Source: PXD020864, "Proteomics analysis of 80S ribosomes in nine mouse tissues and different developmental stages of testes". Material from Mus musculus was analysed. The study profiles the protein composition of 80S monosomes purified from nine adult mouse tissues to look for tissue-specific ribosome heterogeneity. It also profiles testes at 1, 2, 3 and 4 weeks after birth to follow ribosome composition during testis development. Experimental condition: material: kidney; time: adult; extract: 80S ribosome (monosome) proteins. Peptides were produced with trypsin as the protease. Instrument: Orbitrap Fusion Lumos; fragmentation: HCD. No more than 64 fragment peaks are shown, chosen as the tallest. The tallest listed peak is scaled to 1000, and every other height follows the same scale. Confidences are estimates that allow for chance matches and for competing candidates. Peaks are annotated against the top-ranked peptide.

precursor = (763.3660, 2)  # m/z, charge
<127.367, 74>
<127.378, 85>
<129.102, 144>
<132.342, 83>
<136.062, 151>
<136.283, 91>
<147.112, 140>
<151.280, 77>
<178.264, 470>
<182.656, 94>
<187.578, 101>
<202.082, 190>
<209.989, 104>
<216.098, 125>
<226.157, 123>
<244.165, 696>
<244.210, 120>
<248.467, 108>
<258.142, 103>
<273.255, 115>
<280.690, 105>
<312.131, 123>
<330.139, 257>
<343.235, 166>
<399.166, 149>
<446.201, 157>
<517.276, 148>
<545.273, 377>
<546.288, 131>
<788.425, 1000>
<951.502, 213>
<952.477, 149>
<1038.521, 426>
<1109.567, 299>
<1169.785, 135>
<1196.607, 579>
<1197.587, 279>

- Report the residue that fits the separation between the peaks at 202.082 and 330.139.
  gap=128.057; residue=glutamine (Q); residue mass=128.059

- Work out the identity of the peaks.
  y1-H2O at 129.102 | y1 at 147.112 | b2 at 202.082 | int SQ at 216.098 | y2-H2O at 226.157 | y2 at 244.165 | b3-H2O at 312.131 | b3 at 330.139 | y3 at 343.235 | b4-H2O at 399.166 | int YPQG at 446.201 | int PQGYV at 545.273 | y5-NH3 at 546.288 | y7 at 788.425 | y8 at 951.502 | y9 at 1038.521 | y10 at 1109.567 | y11 at 1196.607

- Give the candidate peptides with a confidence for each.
  NSQSASYPQGYVPK
Posterior probability: 0.99